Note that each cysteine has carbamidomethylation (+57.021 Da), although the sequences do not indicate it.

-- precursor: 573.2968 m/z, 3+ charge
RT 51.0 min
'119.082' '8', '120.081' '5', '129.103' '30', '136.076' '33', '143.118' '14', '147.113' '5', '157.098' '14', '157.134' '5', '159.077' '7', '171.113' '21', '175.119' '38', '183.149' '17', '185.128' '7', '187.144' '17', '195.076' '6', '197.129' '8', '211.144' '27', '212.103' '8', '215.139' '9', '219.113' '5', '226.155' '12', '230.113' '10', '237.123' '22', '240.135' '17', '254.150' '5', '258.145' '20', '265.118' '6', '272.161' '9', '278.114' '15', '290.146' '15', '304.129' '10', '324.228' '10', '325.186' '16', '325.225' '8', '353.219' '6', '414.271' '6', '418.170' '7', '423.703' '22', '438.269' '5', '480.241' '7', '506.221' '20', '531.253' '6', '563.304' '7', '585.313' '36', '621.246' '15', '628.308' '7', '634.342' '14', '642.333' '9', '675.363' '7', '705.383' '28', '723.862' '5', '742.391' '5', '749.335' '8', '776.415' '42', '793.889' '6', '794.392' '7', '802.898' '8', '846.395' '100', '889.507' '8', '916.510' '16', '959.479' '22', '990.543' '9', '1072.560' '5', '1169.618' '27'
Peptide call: LGTYNPLLPKDSEDR
Confidence in the match: 99%
Calculated monoisotopic mass: 1716.8683 Da; Precursor error: +0.2 ppm; Source protein: Small ribosomal subunit protein bS16 (rpsP, A1B8V3); Protein positions: 37-51; Precursor neutral mass: 1716.869 Da; Order not fixed by the main ion series: S12-E13
Marked peaks: 136.076 (Y immonium), 143.118 (a2), 159.077 (int GT), 171.113 (b2), 175.119 (y1), 183.149 (int PL-CO), 211.144 (int PL), 212.103 (int NP), 226.155 (int PK), 237.123 (int TY-CO), 254.150 (b3-H2O), 265.118 (int TY), 272.161 (b3), 278.114 (int YN), 290.146 (y2), 324.228 (int PLL), 325.186 (int NPL), 423.703 (y7++), 438.269 (int NPLL), 480.241 (y8++), 506.221 (y4), 531.253 (b5-H2O), 585.313 (y10++), 621.246 (y5), 628.308 (b6-H2O), 642.333 (y11++), 723.862 (y12++), 749.335 (y6), 793.889 (y14-H2O++), 794.392 (y14-NH3++), 802.898 (y14++), 846.395 (y7), 959.479 (y8), 1072.560 (y9), 1169.618 (y10)
Likely also present: GVTLAAASSLEK (2+), giving 147.113 (y1), 157.098 (b2), 258.145 (b3), 563.304 (y5), 634.342 (y6), 776.415 (y8), 990.543 (y10)

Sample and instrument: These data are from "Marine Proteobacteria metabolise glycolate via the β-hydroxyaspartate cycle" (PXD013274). This sample is of Paracoccus denitrificans PD1222 origin. The digesting enzyme was trypsin. The measurements were made on Q Exactive.